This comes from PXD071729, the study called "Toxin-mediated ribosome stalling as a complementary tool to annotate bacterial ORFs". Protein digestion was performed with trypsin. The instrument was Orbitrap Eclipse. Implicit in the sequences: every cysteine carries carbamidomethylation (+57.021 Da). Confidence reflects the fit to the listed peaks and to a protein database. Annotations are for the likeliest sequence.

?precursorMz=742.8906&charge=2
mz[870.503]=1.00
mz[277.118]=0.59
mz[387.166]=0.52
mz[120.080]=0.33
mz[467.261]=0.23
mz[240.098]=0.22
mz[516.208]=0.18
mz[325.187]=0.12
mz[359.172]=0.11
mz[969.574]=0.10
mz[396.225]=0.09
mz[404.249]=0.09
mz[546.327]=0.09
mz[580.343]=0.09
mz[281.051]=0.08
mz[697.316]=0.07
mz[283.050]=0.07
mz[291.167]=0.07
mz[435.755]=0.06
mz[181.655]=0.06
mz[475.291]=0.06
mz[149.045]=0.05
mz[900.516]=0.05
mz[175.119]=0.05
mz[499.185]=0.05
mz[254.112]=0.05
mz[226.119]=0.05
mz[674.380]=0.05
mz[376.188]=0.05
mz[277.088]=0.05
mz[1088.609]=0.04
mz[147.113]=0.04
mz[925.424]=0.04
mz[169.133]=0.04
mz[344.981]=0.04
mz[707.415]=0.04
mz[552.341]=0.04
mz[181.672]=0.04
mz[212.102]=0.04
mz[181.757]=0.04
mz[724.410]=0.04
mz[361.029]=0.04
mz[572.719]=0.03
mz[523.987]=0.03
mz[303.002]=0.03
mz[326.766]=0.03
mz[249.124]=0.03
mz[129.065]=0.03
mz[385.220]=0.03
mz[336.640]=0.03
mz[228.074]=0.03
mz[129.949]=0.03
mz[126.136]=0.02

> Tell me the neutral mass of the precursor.
1483.767 Da, calculated as (m/z − 1.00728) × 2.

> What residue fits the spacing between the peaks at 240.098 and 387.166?
The gap is 147.068, which matches phenylalanine (F), residue mass 147.068.

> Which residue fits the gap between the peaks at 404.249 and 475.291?
Delta = 71.042; match: alanine (A) (residue mass 71.037).

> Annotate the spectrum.
imm(F) (120.080), y1 (147.113), a2 (212.102), b2 (240.098), int. FE-28 (249.124), int. FE (277.118), y3 (291.167), int. PVQ (325.187), a3 (359.172), int. FEV (376.188), b3 (387.166), int. PVQA (396.225), y4 (404.249), y9^2+ (435.755), int. PVQAA (467.261), y5 (475.291), b4-17 (499.185), b4 (516.208), y6 (546.327), int. PVQAAI (580.343), y7 (674.380), y9 (870.503), y10 (969.574)

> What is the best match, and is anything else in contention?
1. [Gln->pyro-Glu]-QQFEVPVQAAIGSK 99%